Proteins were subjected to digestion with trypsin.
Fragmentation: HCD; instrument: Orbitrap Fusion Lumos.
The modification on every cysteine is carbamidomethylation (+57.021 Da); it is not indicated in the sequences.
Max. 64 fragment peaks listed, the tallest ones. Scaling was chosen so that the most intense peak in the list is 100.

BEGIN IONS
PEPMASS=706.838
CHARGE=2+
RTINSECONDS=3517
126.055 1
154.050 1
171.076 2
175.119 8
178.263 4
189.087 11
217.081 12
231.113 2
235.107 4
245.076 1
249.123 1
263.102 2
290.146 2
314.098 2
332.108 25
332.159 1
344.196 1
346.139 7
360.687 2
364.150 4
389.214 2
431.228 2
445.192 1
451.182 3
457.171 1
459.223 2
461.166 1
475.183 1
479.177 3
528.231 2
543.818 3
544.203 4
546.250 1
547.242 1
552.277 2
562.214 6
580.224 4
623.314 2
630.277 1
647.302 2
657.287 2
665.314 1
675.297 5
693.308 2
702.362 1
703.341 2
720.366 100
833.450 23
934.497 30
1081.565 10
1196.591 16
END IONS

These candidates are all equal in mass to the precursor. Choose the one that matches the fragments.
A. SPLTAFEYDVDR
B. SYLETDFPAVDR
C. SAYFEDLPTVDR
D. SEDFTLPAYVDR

D; SEDFTLPAYVDR.

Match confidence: confident
Marked peaks: 175.119 (y1), 189.087 (a2), 217.081 (b2), 231.113 (internal FT-H2O), 235.107 (internal AY), 245.076 (internal ED), 249.123 (internal FT), 263.102 (internal DF), 290.146 (y2), 314.098 (b3-H2O), 332.108 (b3), 332.159 (internal PAY), 346.139 (internal DFT-H2O), 360.687 (y6++), 364.150 (internal DFT), 389.214 (y3), 431.228 (internal PAYV), 451.182 (a4), 461.166 (b4-H2O), 479.177 (b4), 552.277 (y4), 562.214 (b5-H2O), 580.224 (b5), 623.314 (y5), 665.314 (a6), 675.297 (b6-H2O), 693.308 (b6), 702.362 (y6-H2O), 703.341 (y6-NH3), 720.366 (y6), 833.450 (y7), 934.497 (y8), 1081.565 (y9), 1196.591 (y10)